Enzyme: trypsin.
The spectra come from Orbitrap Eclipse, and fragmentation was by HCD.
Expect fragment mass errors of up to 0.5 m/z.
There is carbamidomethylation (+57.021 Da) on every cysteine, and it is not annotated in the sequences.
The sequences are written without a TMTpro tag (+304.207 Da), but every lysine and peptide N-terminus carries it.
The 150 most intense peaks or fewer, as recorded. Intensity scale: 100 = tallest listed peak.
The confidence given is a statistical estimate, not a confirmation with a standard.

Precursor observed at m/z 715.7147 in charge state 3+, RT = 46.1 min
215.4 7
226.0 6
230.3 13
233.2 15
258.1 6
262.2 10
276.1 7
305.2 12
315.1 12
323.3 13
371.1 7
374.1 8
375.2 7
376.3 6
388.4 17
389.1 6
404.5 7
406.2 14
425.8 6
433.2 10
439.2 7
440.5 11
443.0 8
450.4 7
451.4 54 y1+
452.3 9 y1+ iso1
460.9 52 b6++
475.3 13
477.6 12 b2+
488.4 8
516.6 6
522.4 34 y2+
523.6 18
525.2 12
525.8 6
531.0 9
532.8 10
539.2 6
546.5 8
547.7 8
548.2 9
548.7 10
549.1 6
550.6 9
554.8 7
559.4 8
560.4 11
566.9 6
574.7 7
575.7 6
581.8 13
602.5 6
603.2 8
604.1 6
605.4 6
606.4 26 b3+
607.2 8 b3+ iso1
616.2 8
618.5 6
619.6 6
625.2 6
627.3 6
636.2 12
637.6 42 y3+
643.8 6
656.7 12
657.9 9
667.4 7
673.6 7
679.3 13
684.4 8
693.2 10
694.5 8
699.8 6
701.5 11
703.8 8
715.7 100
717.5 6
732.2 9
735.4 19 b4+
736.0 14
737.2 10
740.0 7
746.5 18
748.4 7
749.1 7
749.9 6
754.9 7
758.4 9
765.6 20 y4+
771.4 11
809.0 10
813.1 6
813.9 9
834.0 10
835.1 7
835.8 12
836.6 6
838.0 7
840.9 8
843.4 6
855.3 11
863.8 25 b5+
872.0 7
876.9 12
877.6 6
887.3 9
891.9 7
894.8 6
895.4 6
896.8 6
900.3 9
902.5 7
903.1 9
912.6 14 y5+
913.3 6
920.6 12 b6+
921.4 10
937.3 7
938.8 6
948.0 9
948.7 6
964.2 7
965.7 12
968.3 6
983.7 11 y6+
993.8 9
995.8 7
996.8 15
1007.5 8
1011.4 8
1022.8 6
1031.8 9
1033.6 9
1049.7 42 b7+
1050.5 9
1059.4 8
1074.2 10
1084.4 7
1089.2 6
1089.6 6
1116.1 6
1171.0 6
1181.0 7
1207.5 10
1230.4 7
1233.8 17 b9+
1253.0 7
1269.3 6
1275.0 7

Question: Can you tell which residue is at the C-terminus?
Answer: Residue: lysine (K).

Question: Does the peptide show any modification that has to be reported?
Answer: None.

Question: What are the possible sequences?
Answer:
1. TAEEQGELAFQDAK (prob. 0.99)